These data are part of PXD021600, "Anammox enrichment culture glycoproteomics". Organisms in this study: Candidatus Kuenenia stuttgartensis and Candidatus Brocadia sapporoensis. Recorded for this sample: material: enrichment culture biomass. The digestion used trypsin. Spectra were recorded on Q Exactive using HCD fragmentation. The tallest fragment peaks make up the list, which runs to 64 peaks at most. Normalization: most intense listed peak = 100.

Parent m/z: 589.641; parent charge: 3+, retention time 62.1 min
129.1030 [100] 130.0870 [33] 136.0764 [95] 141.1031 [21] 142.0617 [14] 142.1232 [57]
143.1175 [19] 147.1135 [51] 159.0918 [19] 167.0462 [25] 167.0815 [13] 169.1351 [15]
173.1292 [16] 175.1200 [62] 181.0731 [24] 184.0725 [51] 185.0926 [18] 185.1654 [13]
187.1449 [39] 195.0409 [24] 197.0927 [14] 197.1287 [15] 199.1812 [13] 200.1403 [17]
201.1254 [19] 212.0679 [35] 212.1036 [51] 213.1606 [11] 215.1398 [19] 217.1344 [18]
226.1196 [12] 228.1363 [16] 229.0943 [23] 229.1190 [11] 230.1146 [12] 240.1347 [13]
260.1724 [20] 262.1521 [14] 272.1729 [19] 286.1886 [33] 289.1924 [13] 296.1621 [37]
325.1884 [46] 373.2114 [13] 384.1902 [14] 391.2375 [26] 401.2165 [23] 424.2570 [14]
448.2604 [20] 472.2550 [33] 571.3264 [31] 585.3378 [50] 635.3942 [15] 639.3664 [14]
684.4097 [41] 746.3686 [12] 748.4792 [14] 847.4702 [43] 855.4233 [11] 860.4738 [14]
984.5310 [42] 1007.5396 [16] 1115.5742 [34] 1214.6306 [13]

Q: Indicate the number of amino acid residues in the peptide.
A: 15 residues in total.

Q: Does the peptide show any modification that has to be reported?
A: None to report.

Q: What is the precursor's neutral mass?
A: Take the m/z, subtract 1.00728, multiply what remains by 3, and you get 1765.901 Da.

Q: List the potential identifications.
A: NNPNLVMHYVIAPER (confidence 99%)

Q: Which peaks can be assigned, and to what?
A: 175.1200 = y1 | 401.2165 = y3 | 472.2550 = y4 | 585.3378 = y5 | 684.4097 = y6 | 847.4702 = y7 | 984.5310 = y8 | 1115.5742 = y9 | 1214.6306 = y10 | 229.0943 = b2 | 384.1902 = y3-NH3 | 212.0679 = b2-NH3 | 325.1884 = PNL internal | 424.2570 = PNLV internal | 136.0764 = imm(Y)

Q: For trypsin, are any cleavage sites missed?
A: There are none.